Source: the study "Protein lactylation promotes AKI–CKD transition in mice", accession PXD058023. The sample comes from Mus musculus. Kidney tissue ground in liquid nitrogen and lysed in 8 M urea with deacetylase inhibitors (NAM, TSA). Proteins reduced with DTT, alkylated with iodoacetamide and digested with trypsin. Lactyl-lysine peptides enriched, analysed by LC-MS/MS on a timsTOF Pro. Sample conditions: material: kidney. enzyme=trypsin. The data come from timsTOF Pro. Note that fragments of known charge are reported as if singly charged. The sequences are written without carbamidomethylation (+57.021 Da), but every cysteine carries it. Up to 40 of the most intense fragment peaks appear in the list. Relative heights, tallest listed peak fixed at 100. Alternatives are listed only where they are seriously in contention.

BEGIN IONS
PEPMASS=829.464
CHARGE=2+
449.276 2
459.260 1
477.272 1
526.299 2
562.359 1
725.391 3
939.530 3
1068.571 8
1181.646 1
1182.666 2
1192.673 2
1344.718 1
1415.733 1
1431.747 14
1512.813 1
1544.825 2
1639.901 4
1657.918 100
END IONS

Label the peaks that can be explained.
y(4) 526.299, y(6) 725.391, y(7) 939.530, y(8) 1068.571, y(9) 1181.646, y(10) 1344.718, y(11) 1431.747, y(12) 1544.825, b(4) 477.272, b(4)-H2O 459.260, a(4) 449.276, p 1657.918

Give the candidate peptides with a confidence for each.
#1 LLSYLEK(+86.04)QALEHK [90%]

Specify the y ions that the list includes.
y4, y6, y7, y8, y9, y10, y11 and y12.

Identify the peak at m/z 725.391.
m/z 725.391 corresponds to y(6), i.e. the last 6 residues (QALEHK), charge 1+.